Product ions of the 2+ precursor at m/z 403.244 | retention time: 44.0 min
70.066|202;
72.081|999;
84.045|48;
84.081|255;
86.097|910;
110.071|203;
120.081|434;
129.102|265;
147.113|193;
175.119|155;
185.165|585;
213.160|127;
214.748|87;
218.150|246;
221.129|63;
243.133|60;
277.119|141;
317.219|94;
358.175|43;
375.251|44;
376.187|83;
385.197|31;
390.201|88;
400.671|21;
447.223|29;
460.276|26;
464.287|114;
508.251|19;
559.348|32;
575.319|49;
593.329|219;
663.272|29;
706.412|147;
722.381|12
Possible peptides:
  VLEFVAK (prob. 99%)
Modified residues: none; Theoretical neutral mass: 804.4745 Da; Intensity explained: 85%; Cleavages seen: 6 of 6; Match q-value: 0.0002; Organism: Mus musculus; Residues the ladder does not order: none
Peak identities:
y1+ +K	147.113
y2+ +A	218.150
y3+ +V	317.219
y4+ +F	464.287
y5+ +E	593.329
y6+ +L	706.412
b2+ +VL	213.160
y1-H2O+	129.102
y5-H2O+	575.319
a2+	185.165
int. LE	243.133
int. EF	277.119
int. EFV-H2O	358.175
int. EFV	376.187
int. LEF	390.201
int. EFVA	447.223
imm V	72.081
imm E-H2O	84.045
imm K-NH3	84.081
imm L/I	86.097
imm F	120.081

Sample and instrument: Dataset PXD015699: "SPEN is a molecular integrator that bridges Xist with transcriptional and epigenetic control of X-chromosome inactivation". Material from Mus musculus was analysed. Conditions of this sample: material: nuclear extract; extract: GFP-trap immunoprecipitate. enzyme=trypsin. Tandem mass spectra were obtained on Q Exactive HF-X by means of HCD fragmentation.